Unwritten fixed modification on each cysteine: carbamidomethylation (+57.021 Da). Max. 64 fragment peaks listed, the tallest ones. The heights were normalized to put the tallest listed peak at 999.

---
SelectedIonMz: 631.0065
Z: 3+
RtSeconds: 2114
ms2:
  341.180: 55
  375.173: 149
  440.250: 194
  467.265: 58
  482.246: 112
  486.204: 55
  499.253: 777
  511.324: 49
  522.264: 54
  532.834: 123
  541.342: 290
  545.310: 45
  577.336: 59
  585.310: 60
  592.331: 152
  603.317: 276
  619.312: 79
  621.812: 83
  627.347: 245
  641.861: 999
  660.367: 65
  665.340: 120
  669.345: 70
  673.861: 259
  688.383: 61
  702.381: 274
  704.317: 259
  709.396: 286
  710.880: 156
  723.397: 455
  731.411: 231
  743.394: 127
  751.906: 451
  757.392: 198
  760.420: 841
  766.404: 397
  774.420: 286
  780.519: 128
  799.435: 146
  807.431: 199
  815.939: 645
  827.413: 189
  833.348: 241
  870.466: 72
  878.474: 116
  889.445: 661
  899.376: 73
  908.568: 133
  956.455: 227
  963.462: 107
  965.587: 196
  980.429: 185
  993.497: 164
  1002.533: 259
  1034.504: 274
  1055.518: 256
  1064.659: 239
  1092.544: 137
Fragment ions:
b4: 440.250
b7: 780.519
b8: 908.568
b9: 965.587
b10: 1064.659
b10^2: 532.834
b11^2: 641.861
b12^2: 723.397
b13^2: 751.906
b14^2: 815.939
b13-17^2: 743.394
b14-17^2: 807.431
Call: VPKDVKIQGVW[Dioxidation]YGQLE
ID confidence: 45%
Could also be: VPKDVKIQGVW[Dioxidation]YGQIE - 45%
Mass alone cannot separate the I and L versions.

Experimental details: Taxon: Arabidopsis thaliana. Sample details: strain: Col-0; time: 2.5 weeks growth; medium: soil, 16 hour photoperiod. Digestion: trypsin. The instrument in this experiment was Q Exactive.